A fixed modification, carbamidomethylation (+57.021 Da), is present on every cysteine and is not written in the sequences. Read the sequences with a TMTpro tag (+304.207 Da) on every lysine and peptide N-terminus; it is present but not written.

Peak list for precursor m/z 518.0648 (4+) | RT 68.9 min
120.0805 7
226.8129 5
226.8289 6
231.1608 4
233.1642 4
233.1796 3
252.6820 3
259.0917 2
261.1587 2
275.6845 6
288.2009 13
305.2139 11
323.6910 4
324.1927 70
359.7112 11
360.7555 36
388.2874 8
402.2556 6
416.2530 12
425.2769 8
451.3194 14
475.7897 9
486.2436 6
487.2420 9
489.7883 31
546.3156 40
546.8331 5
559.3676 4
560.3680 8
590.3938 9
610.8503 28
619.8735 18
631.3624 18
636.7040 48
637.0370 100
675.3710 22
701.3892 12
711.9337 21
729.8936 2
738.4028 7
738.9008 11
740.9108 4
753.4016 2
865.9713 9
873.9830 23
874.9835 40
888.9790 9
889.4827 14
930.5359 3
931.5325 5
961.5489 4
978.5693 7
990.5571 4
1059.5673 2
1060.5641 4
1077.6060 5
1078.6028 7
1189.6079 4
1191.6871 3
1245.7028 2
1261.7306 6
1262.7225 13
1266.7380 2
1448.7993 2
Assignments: 451.3194: y1 +K; 360.7555: y3^2 +LR; 425.2769: y4^2 +E; 619.8735: y7^2 +FIE; 711.9337: y9^2 +AI; 231.1608: b1^2 +R; 324.1927: b3^2 +AD; 359.7112: b4^2 +A; 416.2530: b5^2 +I; 978.5693: b6 +F; 489.7883: b6^2; 610.8503: b8^2 +IE; 675.3710: b9^2 +E; 590.3938: y2-17; 701.3892: b4-17; 961.5489: b6-17; 120.0805: imm F; 305.2139: tag ion
Likeliest peptide: RADAIFIEELRK
Probability correct: 99%
Not ruled out: nothing close
Share of listed intensity explained: 40% | Bonds covered: 8 of 11 | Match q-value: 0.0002 | Observed mass: 2068.230 Da

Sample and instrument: The digestion used trypsin. MS/MS acquired on Orbitrap Fusion Lumos.